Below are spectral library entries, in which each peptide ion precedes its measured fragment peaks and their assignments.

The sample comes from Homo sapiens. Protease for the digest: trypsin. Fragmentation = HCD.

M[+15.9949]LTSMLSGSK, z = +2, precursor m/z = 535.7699
110.073/0.029  124.113/0.020  129.104/0.049(y1-H2O)  130.033/0.021  130.087/0.021(y1-NH3)  136.077/0.108  141.103/0.027  147.114/0.035(y1)  149.046/0.040  167.057/0.157
169.135/0.170  173.130/0.040  175.120/0.022  197.130/0.109(b2-CH4SO)  199.182/0.021  201.125/0.025  215.141/0.016  217.138/0.054  223.065/0.038  225.044/0.017
233.134/0.546(a2)  239.097/0.097  261.129/0.226(b2)  281.053/0.042  291.168/0.074(y3)  296.168/0.036  298.179/0.026(b3-CH4SO)  299.064/1.000  344.980/0.094  347.206/0.022
359.031/0.141  360.191/0.017(y4-H2O)  362.178/0.040(b3)  378.201/0.180(y4)  396.704/0.017(y8-H2O²⁺)  415.040/0.315  467.243/0.052  472.237/0.020  491.287/0.111(y5)  494.270/0.029
494.764/0.061  503.112/0.071  503.770/0.227(precursor-CH4SO²⁺)  526.763/0.054(precursor-H2O²⁺)  591.330/0.065  618.350/0.027  622.329/0.096(y6)  644.284/0.016  672.278/0.026  691.349/0.024(y7-H2O)
709.360/0.271(y7)  715.411/0.016  735.385/0.039  762.400/0.022  771.345/0.024  774.386/0.016  792.401/0.111(y8-H2O)  810.409/0.566(y8)  816.456/0.020  826.409/0.029
832.440/0.133  915.466/0.029  923.496/0.075(y9)  933.478/0.139
P(correct): 99%

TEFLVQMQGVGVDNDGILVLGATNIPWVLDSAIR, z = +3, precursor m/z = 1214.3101
129.103/0.032  175.120/0.050(y1)  213.160/0.017(internal-LV)  228.135/0.019(internal-VQ)  231.098/0.081(b2)  261.161/0.037(internal-FL)  284.140/0.031(internal-PW)  342.186/0.020  353.183/0.020  378.167/0.143(b3)
383.208/0.018(internal-PWV)  416.214/0.111  440.219/0.017  446.273/0.152(y4)  457.241/0.037  463.258/0.042(a4)  491.250/0.129(b4)  528.798/0.020(y9²⁺)  553.299/0.018  556.310/0.179
561.300/0.072(y5)  562.318/0.049  570.327/0.036  572.307/0.068(b5-H2O)  590.320/0.117(b5)  613.333/0.150  643.311/0.036  674.384/0.101(y6)  700.346/0.018  718.380/0.074(b6)
760.403/0.050  767.361/0.031  773.453/0.056(y7)  831.408/0.036(b7-H2O)  845.896/0.050  849.417/0.057(b7)  866.422/0.019  883.461/0.034  903.457/0.034  959.506/0.043
960.474/0.017  977.477/0.068(b8)  1034.513/0.045  1035.514/0.047  1039.558/0.019(y9-NH3)  1056.586/1.000(y9)  1090.536/0.018  1099.667/0.057  1116.570/0.017  1133.566/0.122(b10)
1135.578/0.042  1169.675/0.125(y10)  1283.714/0.143(y11)  1286.659/0.032  1289.650/0.034(b12)  1304.671/0.032  1384.767/0.157(y12)  1452.771/0.020  1455.787/0.072(y13)  1495.806/0.058(y14-NH3)
1512.820/0.247(y14)  1608.886/0.035(y15-NH3)  1625.905/0.110(y15)  1690.757/0.035
P(correct): 99%

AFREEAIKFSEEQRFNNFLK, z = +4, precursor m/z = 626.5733
70.066/0.094  72.081/0.100  84.044/0.047(imm E-H2O)  84.081/0.401(imm K-NH3)  86.097/0.807(imm L/I)  87.055/0.053(imm N)  102.055/0.069(imm E)  120.080/0.709(imm F)  126.054/0.035  129.102/1.000(y1-H2O)
130.086/0.223(y1-NH3)  131.081/0.119  136.075/0.157  137.116/0.037  147.112/0.344(y1)  157.060/0.087  157.133/0.041(internal-AI-CO)  176.037/0.047  178.052/0.179  185.127/0.041(internal-AI)
228.096/0.207  233.164/0.082  234.144/0.154  244.164/0.066  260.195/0.084(y2)  261.052/0.047  275.068/0.049  289.046/0.046  299.068/0.117  306.111/0.104
316.093/0.084  334.105/0.177  347.226/0.046  367.215/0.045  405.142/0.105  434.259/0.238  533.328/0.122  533.791/0.131(y8²⁺)  534.188/0.037  534.282/0.055
537.787/0.047(b9-H2O²⁺)  546.793/0.078(b9²⁺)  557.280/0.045  562.955/0.082(y13³⁺)  593.384/0.042  622.316/0.062(precursor-NH3⁴⁺)  622.563/0.043(precursor-NH3⁴⁺ M+1)  633.299/0.066(b5)  661.659/0.077(b16³⁺)  662.830/0.041(y10²⁺)
693.996/0.039  699.674/0.223(b17³⁺)  704.334/0.160(b6)  706.346/0.197(y11²⁺)  719.408/0.154  739.364/0.093  748.693/0.052(b18³⁺)  771.372/0.035(y12-NH3²⁺)  779.882/0.281(y12²⁺)  789.419/0.068(a7)
817.415/0.205(b7)  843.929/0.064(y13²⁺)  848.445/0.100  919.483/0.194
P(correct): 99%

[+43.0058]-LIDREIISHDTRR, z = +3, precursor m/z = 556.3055
120.081/0.139  129.103/0.466(a1)  136.076/0.093  147.113/0.068  157.097/0.174(b1)  157.109/0.072(y1-H2O)  158.092/0.059(y1-NH3)  175.119/0.729(y1)  194.625/0.088  199.181/0.128
216.638/1.000(y3²⁺)  225.162/0.064  232.141/0.065  241.129/0.061  244.166/0.107  258.157/0.054(internal-TR)  276.167/0.126  334.168/0.058(y5-NH3²⁺)  342.681/0.120(y5²⁺)  372.237/0.060
377.683/0.059(y6-NH3²⁺)  386.196/0.111(y6²⁺)  415.242/0.104(y3-NH3)  428.238/0.226(y10³⁺)  432.269/0.133(y3)  487.262/0.053  499.283/0.079(y8²⁺)  530.273/0.167(y4-NH3)  530.621/0.054  535.965/0.093
536.299/0.134  536.629/0.174  541.970/0.559  544.627/0.099  544.959/0.162  547.306/0.063  550.306/0.083(precursor-H2O³⁺)  550.631/0.782(precursor-NH3³⁺)  563.803/0.083(y9²⁺)  599.292/0.076
633.338/0.064(y10-NH3²⁺)  653.326/0.062(b5-NH3)  669.352/0.059  670.353/0.202(b5)  682.350/0.066  690.853/0.197(y11-NH3²⁺)  738.399/0.080  738.887/0.061  740.434/0.076  747.396/0.234(y12-NH3²⁺)
753.370/0.063(y6-H2O)  754.363/0.131(y6-NH3)  755.439/0.055(a6)  755.904/0.117(y12²⁺)  766.410/0.081(b6-NH3)  783.436/0.221(b6)  851.432/0.063  896.520/0.094(b7)  965.542/0.055(b8-H2O)  966.524/0.070(b8-NH3)
983.553/0.099(b8)  1192.630/0.092  1218.605/0.081(b10-NH3)  1235.640/0.101(b10)
P(correct): 99%

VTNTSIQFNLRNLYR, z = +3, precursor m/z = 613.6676
120.081/0.162(imm F)  128.107/0.158  129.102/0.041  136.075/0.165(imm Y)  155.081/0.189  159.077/0.045  159.091/0.139  173.128/0.346(a2)  175.118/0.129(y1)  187.071/0.036
201.123/0.258(b2)  203.118/0.250  216.097/0.142  251.121/0.224  253.117/0.092  277.117/0.052  302.150/0.183  308.657/0.103  327.129/0.127  345.188/0.088
356.069/0.046  357.066/0.157  373.185/0.183  429.254/0.049  447.255/0.287  473.260/0.349  473.762/0.732  484.205/0.041  548.306/0.086(y8²⁺)  548.804/0.107(y8²⁺ M+1)
551.328/0.221  573.336/0.367  574.338/0.393  633.335/0.090  644.366/0.123  645.371/0.140  647.364/0.038  655.376/0.126  668.881/0.274(y10²⁺)  671.419/0.205
690.355/0.199  712.393/0.471(y11²⁺)  742.458/0.275  762.916/0.376(y12²⁺)  777.386/0.371  791.439/0.043  792.438/0.128  810.931/0.152(y13-H2O²⁺)  811.430/0.247(y13-NH3²⁺)  819.937/1.000(y13²⁺)
821.081/0.036  848.463/0.104  849.460/0.219  857.503/0.232  861.454/0.048(y14-H2O²⁺)  861.955/0.199(y14-NH3²⁺)  870.468/0.320(y14²⁺)  870.962/0.449(y14²⁺ M+1)  872.441/0.037  875.947/0.103
945.509/0.170  946.518/0.366  947.519/0.473  1041.593/0.042
P(correct): 99%

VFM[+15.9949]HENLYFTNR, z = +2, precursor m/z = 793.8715
110.071/0.299(imm H)  120.081/0.244(imm F)  164.117/0.061  175.118/0.207(y1)  176.081/0.055  193.108/0.093  214.084/0.069  219.148/0.249(a2)  221.103/0.292  247.143/0.181(b2)
249.096/0.072(internal-HE-H2O)  253.091/0.055  267.109/0.154(internal-HE)  285.100/0.084(internal-M[+15.9949]H)  289.161/0.087(y2)  300.155/0.098  330.181/0.108(b3-CH4SO)  350.143/0.083  366.175/0.069  371.191/0.141
373.180/0.062(y3-NH3)  390.208/0.252(y3)  391.202/0.059  394.178/0.132(b3)  439.243/0.077  466.239/0.055  467.241/0.087(b4-CH4SO)  503.239/0.112(a4)  520.251/0.078(y4-NH3)  531.238/0.073(b4)
534.255/0.122  537.277/0.463(y4)  579.277/0.059  579.775/0.090  581.266/0.144  588.772/0.062(y9-NH3²⁺)  596.280/0.129(b5-CH4SO)  597.286/0.512(y9²⁺)  630.296/0.141  638.804/0.210(y10-CH4SO²⁺)
660.277/0.083(b5)  662.291/0.055(y10-NH3²⁺)  670.807/0.122(y10²⁺)  694.349/0.106  700.338/0.727(y5)  710.319/0.094(b6-CH4SO)  712.334/0.120(y11-CH4SO²⁺)  729.391/0.068  744.340/0.080(y11²⁺)  753.364/0.084
761.873/0.339(precursor-CH4SO²⁺)  774.319/0.058(b6)  776.365/0.093  813.422/0.332(y6)  823.401/0.082(b7-CH4SO)  887.402/0.072(b7)  910.448/0.102  927.465/0.942(y7)  1038.487/0.126(y8-H2O)  1039.490/0.134(y8-NH3)
1056.506/1.000(y8)  1176.540/0.064(y9-NH3)  1193.565/0.581(y9)  1276.599/0.150(y10-CH4SO)
P(correct): 99%